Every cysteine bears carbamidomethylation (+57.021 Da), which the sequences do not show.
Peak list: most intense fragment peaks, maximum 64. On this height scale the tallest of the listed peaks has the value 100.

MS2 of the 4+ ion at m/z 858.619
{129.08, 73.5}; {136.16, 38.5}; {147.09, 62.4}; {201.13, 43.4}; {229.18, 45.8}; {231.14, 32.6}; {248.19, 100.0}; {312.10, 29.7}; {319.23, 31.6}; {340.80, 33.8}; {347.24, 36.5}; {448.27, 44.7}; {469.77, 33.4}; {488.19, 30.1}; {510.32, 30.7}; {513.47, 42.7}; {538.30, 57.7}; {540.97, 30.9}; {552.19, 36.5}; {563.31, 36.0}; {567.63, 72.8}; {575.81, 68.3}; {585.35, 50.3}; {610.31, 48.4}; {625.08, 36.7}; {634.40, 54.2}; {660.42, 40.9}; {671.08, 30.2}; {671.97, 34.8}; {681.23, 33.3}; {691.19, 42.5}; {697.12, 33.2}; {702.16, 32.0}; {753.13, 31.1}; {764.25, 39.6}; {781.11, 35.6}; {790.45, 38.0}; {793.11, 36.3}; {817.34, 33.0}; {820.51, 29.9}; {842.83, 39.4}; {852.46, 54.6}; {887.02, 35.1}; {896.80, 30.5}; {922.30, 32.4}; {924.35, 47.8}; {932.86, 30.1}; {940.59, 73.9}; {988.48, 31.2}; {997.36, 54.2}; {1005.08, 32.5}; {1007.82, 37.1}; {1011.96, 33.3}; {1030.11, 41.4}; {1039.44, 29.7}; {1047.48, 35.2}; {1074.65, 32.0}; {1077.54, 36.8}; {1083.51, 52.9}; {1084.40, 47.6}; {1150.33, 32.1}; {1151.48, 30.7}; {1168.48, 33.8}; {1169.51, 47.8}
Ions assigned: 147.09 = y1; 319.23 = y3; 448.27 = y4; 563.31 = y5; 820.51 = y7; 1077.54 = y10; 940.59 = y18(2+); 1047.48 = y20(2+); 229.18 = b2; 610.31 = b5; 1168.48 = b10; 634.40 = b11(2+); 201.13 = a2
Candidate peptides:
* EVDEHSNENNVATLNNEEDGGSAGEEKDEGDK - 99%
Mods: none
Formula: C134H207N41O65
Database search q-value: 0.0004
From protein: ULP1-interacting protein 4 (UIP4, Q08926)
Location: 77-108
Taxon: Saccharomyces cerevisiae
Measured neutral mass: 3430.447 Da
Stretches of unproven order: E1-V2, D3-H5, S6-N10, T13-L14, N15-S22, A23-E25, E26-K27, G30-D31

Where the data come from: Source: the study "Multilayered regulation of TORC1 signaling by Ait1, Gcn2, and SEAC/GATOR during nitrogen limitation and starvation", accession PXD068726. The biological material was derived from Saccharomyces cerevisiae. Protease: trypsin. The instrument in this experiment was Orbitrap Fusion Lumos. Low-resolution MS/MS; allow 0.5 m/z on fragment masses.